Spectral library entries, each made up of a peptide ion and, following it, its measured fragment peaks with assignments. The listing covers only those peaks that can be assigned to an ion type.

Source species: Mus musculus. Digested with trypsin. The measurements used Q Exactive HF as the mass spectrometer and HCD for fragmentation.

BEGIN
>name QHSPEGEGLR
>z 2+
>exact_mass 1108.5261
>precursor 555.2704
mass/charge  height  annotation
844.417  79  y8
826.407  10  y8-H2O
757.382  100  y7
546.264  52  precursor-H2O²⁺
531.291  22  y5
345.227  20  y3
336.131  46  b3-NH3
266.124  21  b2
249.097  54  b2-NH3
248.115  27  b2-H2O
175.120  22  y1
110.072  27  imm(H)
86.097  20  imm(L/I)
END
Probability correct: 99%

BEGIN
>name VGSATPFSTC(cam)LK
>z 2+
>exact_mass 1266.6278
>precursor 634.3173
mass/charge  height  annotation
1168.556  6  y11
953.471  19  y8
852.428  100  y7
755.379  10  y6
608.306  13  y5
575.779  5  y11-H2O²⁺
547.267  5  y10-H2O²⁺
521.274  7  y4
426.716  13  y7²⁺
420.226  7  y3
398.204  12  b5-H2O
297.155  8  b4-H2O
260.196  6  y2
244.129  11  b3
226.119  12  b3-H2O
157.097  14  b2
147.113  14  y1
130.086  14  y1-NH3
129.102  48  a2
120.081  11  imm(F)
END
Probability correct: 90%

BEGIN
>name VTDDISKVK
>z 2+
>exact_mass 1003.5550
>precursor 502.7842
mass/charge  height  annotation
905.488  14  y8
804.447  25  y7
689.419  11  y6
574.393  12  y5
461.310  13  y4
453.251  16  y8²⁺
298.140  8  b3-H2O
246.180  9  y2
201.123  29  b2
173.128  47  a2
147.113  37  y1
130.086  20  y1-NH3
129.102  100  y1-H2O
101.108  10  imm(K)
86.097  72  imm(L/I)
84.081  93  imm(K-NH3)
74.061  11  imm(T)
72.081  99  imm(V)
END
Probability correct: 99%